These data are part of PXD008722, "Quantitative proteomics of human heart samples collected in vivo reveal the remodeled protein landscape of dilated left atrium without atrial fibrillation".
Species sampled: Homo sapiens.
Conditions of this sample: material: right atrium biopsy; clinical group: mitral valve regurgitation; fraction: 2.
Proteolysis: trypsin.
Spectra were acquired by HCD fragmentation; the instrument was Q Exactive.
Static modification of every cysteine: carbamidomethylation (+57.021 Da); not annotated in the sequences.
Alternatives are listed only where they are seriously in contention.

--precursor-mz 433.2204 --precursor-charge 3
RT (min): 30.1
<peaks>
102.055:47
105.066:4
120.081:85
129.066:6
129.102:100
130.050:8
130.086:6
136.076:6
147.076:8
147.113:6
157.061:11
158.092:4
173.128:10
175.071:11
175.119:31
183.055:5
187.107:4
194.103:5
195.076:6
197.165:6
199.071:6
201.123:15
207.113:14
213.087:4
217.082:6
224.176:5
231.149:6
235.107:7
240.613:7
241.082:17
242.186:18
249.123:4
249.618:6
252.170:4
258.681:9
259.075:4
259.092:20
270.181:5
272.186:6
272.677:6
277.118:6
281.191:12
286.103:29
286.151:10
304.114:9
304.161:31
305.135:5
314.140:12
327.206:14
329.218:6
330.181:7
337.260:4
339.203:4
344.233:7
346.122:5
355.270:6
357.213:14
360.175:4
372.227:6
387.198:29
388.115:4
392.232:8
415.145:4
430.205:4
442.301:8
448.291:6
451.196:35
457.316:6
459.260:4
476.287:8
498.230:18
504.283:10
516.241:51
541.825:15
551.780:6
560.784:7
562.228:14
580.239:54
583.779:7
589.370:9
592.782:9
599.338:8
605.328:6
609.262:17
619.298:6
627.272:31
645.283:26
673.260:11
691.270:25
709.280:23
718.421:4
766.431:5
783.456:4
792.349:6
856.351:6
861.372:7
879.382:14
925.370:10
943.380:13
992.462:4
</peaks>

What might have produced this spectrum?
LKLSFEEM(+15.99)ER, probability 99%

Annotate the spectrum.
102.055 E immonium; 120.081 F immonium; 158.092 y1-NH3+; 175.119 y1+; 224.176 b2-H2O+; 242.186 b2+; 286.151 y2-H2O+; 304.161 y2+; 329.218 int. KLS; 337.260 b3-H2O+; 355.270 b3+; 387.198 y3-CH4SO+; 442.301 b4+; 451.196 y3+; 476.287 int. KLSF; 516.241 y4-CH4SO+; 560.784 y9-CH4SO++; 562.228 y4-H2O+; 580.239 y4+; 583.779 y9-H2O++; 589.370 b5+; 592.782 y9++; 645.283 y5-CH4SO+; 691.270 y5-H2O+; 709.280 y5+; 792.349 y6-CH4SO+; 856.351 y6+; 879.382 y7-CH4SO+; 925.370 y7-H2O+; 943.380 y7+; 992.462 y8-CH4SO+

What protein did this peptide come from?
Nexilin (NEXN, Q0ZGT2), residues 310 to 319.

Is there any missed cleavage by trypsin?
1 left uncut: after K2.

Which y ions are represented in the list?
y1, y2, y3, y4, y5, y6, y7 and y9.

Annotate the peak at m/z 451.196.
Assignment for m/z 451.196: y3+, i.e. the last 3 residues (MER), charge 1+.